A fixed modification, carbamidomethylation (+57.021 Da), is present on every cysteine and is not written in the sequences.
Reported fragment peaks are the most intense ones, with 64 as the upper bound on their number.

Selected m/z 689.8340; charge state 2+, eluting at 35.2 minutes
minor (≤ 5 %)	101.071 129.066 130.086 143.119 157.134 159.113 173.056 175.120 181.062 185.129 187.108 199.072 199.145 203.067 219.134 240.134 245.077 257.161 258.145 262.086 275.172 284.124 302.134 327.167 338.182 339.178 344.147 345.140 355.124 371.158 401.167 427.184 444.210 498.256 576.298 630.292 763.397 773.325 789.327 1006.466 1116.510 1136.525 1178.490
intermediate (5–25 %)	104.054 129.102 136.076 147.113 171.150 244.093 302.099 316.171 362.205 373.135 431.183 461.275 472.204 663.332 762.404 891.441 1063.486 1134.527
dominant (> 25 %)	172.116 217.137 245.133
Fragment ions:
a2: 217.137
b2: 245.133
y6: 663.332
y3: 362.205
immonium M: 104.054
y10: 1063.486
y4: 461.275
y1: 147.113
y11: 1134.527
y1-18: 129.102
y7: 762.404
AGD internal: 244.093
AGDE internal: 373.135
y8: 891.441
GDE internal: 302.099
b3: 316.171
y2-17: 258.145
VSD internal: 302.134
y5: 576.298
y1-17: 130.086
y2-18: 257.161
y2: 275.172
DE internal: 245.077
LA-28 internal: 157.134
SD internal: 203.067
LA internal: 185.129
AG internal: 129.066
immonium Q: 101.071
y11-18: 1116.510
VS internal: 187.108
GD internal: 173.056
GDEV internal: 401.167
DEV internal: 344.147
y9: 1006.466
VSD-18 internal: 284.124
VS-28 internal: 159.113
Rank 1: MLAGDEVSDVSQK
Chance of being right: 99%
Theoretical neutral mass: 1377.6446 Da; Precursor mass error: +6.4 ppm; Bonds covered: 11 of 12

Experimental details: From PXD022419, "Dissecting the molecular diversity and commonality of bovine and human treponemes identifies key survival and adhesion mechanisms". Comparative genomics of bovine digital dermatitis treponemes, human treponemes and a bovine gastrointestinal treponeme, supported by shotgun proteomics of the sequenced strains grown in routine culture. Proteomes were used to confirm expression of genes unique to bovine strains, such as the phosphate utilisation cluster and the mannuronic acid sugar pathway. Sample conditions: material: cell pellet. The proteins underwent trypsin digestion. For these measurements the instrument was Q Exactive.